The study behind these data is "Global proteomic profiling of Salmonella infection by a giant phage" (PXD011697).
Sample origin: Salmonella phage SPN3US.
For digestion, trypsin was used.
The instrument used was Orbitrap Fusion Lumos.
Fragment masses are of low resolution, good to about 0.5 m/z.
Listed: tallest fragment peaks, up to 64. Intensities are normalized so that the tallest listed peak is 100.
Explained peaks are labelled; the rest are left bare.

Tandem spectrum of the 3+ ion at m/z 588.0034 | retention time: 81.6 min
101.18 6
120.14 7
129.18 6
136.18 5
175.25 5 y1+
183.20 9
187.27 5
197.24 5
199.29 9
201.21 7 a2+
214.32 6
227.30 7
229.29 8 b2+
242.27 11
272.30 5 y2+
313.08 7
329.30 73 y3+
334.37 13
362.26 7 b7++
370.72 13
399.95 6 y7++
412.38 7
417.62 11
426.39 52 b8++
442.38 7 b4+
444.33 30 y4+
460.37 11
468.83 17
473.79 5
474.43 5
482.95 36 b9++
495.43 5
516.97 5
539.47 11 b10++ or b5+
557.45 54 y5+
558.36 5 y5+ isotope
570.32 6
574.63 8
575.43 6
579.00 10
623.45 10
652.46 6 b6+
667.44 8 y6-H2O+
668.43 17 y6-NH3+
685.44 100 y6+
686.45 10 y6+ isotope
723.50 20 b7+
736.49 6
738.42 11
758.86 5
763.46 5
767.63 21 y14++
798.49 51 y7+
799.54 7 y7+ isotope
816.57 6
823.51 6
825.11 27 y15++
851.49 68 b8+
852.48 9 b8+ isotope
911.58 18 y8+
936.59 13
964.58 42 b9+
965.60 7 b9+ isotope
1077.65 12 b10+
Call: LDGRPLAQLLQLDGPR
Chance of being right: 99%
Other contenders: none in contention
PTMs: none
Elemental formula: C77H132N24O23
Calculated monoisotopic mass: 1760.9897 Da
Precursor error: -0.8 ppm
Intensity explained: 73%
Backbone bonds with an ion: 13 of 15